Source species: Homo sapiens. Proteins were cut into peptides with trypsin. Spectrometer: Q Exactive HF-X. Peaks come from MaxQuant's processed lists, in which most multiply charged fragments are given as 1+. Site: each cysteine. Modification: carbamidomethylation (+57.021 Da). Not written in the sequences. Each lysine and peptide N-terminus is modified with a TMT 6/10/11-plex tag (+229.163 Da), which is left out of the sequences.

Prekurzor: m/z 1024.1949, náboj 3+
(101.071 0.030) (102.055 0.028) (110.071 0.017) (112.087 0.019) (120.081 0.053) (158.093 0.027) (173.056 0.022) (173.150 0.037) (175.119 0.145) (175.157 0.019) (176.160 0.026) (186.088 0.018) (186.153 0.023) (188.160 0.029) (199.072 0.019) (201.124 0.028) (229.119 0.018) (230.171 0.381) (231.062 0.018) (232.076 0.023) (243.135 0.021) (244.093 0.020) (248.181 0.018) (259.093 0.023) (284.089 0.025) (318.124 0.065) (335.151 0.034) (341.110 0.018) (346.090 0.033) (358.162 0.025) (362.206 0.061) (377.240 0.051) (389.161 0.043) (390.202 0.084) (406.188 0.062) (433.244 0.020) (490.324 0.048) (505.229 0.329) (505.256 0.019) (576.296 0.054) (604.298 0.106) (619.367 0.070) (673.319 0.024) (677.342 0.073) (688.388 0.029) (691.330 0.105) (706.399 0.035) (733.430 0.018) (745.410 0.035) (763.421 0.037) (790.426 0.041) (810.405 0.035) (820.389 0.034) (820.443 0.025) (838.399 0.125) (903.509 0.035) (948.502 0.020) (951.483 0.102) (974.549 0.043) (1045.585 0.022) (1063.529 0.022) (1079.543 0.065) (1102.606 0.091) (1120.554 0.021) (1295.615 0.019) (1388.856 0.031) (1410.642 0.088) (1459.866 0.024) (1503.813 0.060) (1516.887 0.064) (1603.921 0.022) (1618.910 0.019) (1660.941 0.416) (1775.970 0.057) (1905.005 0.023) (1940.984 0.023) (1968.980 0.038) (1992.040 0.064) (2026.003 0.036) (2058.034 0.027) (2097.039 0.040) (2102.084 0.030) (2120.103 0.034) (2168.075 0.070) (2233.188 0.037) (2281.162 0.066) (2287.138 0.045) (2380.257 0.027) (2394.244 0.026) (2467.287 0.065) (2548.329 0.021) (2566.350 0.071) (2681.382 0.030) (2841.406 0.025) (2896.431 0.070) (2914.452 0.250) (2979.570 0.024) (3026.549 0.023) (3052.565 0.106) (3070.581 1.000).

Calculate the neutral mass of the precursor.
The value is 3069.563 Da, the product of (m/z − 1.00728) and 3.

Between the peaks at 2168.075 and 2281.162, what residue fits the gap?
The residue matching the gap of 113.087 is leucine or isoleucine (L/I), residue mass 113.084.

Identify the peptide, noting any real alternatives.
CDVSFLQSEDGSGKGAALITAVACR [confident, 99%]

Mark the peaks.
101.071 Q immonium, 102.055 E immonium, 112.087 R-NH3 immonium, 120.081 F immonium, 158.093 y1-NH3, 173.056 internal DG, 175.119 y1, 230.171 whole tag, 232.076 internal AC, 318.124 y2-NH3, 335.151 y2, 362.206 a1, 389.161 y3-NH3, 390.202 b1, 406.188 y3, 505.229 b2, 505.256 y4, 576.296 y5, 604.298 b3, 673.319 b4-H2O, 677.342 y6, 691.330 b4, 790.426 y7, 810.405 a5, 820.389 b5-H2O, 838.399 b5, 903.509 y8, 951.483 b6, 974.549 y9, 1045.585 y10, 1079.543 b7, 1102.606 y11, 1295.615 b9, 1410.642 b10, 1459.866 y12, 1516.887 y13, 1603.921 y14, 1660.941 y15, 1775.970 y16, 1905.005 y17, 1940.984 a14, 1968.980 b14, 1992.040 y18, 2026.003 b15, 2097.039 b16, 2102.084 y19-H2O, 2120.103 y19, 2168.075 b17, 2233.188 y20, 2281.162 b18, 2380.257 y21, 2394.244 b19, 2467.287 y22, 2548.329 b21-H2O, 2566.350 b21, 2681.382 y24, 3070.581 precursor

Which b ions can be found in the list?
b1, b2, b3, b4, b5, b6, b7, b9, b10, b14, b15, b16, b17, b18, b19 and b21.

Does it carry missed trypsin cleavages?
missed=1; after K14.

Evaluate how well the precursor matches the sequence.
With a calculated m/z of 1024.1949, the error comes to 0.0 ppm.